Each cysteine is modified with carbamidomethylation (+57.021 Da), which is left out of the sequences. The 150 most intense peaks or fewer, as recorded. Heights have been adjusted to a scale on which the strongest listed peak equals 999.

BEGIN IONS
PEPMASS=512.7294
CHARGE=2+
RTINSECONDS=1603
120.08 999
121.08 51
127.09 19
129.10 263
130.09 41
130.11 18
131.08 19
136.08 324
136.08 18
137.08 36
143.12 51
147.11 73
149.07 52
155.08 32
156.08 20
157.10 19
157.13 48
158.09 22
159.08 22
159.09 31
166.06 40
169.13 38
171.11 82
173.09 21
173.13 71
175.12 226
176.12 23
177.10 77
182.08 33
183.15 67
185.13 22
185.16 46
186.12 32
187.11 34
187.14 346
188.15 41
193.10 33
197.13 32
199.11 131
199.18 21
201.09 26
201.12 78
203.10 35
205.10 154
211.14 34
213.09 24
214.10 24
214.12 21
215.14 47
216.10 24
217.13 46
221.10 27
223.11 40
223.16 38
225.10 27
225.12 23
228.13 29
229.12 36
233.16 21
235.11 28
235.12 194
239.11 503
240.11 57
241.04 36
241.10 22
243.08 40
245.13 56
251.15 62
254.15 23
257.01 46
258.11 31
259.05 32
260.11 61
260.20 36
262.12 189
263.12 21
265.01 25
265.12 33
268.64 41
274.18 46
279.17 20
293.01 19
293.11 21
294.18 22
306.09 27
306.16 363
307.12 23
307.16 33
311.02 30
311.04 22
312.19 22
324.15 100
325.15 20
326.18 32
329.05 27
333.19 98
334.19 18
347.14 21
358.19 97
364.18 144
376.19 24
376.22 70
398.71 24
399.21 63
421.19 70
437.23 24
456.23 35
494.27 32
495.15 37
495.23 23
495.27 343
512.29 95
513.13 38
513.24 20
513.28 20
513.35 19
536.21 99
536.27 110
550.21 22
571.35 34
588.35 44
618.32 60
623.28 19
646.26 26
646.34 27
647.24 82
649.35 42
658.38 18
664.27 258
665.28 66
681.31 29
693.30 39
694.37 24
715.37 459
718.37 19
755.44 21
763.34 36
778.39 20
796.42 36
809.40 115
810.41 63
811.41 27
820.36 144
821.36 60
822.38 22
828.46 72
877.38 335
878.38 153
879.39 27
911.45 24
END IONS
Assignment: FGGVQDDMR (prob. 0.99)
Modified residues: none
Calculated monoisotopic mass: 1023.4444 Da
Error: -0.1 ppm
Share of listed intensity explained: 33%
Cleavages seen: 8 of 8
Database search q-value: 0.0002
Protein match: Aldehyde dehydrogenase X, mitochondrial (ALDH1B1, P30837)
Protein positions: 403-411
Protein's organism: Homo sapiens
Specificity: one end was not made by the enzyme
Order not shown by the fragments: none
Peak annotations: 175.12 is y1+ +R, 306.16 is y2+ +M, 421.19 is y3+ +D, 536.21 is y4+ +D, 664.27 is y5+ +Q, 763.34 is y6+ +V, 820.36 is y7+ +G, 877.38 is y8+ +G, 205.10 is b2+ +FG, 262.12 is b3+ +G, 158.09 is y1-NH3+, 646.26 is y5-H2O+, 647.24 is y5-NH3+, 177.10 is a2+, 214.12 is int(GGV), 120.08 is F immonium, 121.08 is F immonium iso1, 176.12 is y1+ iso1, 263.12 is b3+ iso1, 307.16 is y2+ iso1, 665.28 is y5+ iso1, 821.36 is y7+ iso1, 822.38 is y7+ iso2, 878.38 is y8+ iso1, 879.39 is y8+ iso2

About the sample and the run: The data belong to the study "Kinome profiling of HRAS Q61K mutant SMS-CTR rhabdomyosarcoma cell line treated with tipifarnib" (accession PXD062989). Organism: Homo sapiens. The sample: strain: SMS-CTR; material: rhabdomyosarcoma cell line; genotype: HRAS Q61K mutant; extract: multiplexed kinase inhibitor bead enrichment. Digestion protease: trypsin. Recorded with HCD fragmentation (instrument: Q Exactive HF).